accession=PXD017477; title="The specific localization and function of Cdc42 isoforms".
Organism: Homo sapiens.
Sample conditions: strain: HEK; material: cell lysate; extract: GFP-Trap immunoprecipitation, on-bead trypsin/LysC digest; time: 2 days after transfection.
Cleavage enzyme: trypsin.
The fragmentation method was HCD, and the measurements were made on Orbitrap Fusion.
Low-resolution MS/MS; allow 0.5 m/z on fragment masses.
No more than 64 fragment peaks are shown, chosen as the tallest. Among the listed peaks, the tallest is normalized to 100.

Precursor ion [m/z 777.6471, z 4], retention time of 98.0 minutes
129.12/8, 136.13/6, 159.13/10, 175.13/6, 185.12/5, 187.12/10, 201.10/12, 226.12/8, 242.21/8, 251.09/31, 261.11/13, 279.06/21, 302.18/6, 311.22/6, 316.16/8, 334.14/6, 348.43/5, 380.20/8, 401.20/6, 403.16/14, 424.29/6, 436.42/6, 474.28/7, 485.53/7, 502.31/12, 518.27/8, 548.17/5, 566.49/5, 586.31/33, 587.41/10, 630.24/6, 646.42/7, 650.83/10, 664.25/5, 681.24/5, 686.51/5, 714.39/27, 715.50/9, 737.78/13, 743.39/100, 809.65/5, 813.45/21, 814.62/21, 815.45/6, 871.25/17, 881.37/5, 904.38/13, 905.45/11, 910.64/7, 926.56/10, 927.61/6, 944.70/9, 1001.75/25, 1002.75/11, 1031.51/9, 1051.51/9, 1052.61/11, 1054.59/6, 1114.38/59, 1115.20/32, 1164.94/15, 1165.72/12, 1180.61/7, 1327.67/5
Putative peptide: DYTGEDVTPQNFLAVLRGDAEAVKGIGSGK
Reliability: high, 90%
PTMs: none | Calculated mass: 3106.5571 Da | Error: +0.7 ppm | Matched intensity: 47% | Bond coverage: 11 of 29 | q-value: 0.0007 | Protein: Legumain (LGMN, Q99538) | Taxon: Homo sapiens | Order taken from the database: D1-Y2, G4-D6, P9-Q10, A14-V23, G25-K30
Interpreted peaks:
* 743.39 = y(22)^3+
* 1114.38 = y(22)^2+
* 251.09 = a(2)
* 1001.75 = y(20)^2+
* 814.62 = y(17)^2+
* 279.06 = b(2)
* 871.25 = y(18)^2+
* 1164.94 = y(23)^2+
* 261.11 = b(2)-H2O
* 187.12 = y(2)-NH3
* 944.70 = y(19)^2+
* 129.12 = y(1)-H2O
* 518.27 = y(6)
* 380.20 = b(3)
* 646.42 = y(7)
* 630.24 = y(19)^3+
* 136.13 = immonium Y
* 881.37 = b(8)
* 548.17 = b(5)-H2O
* 681.24 = b(6)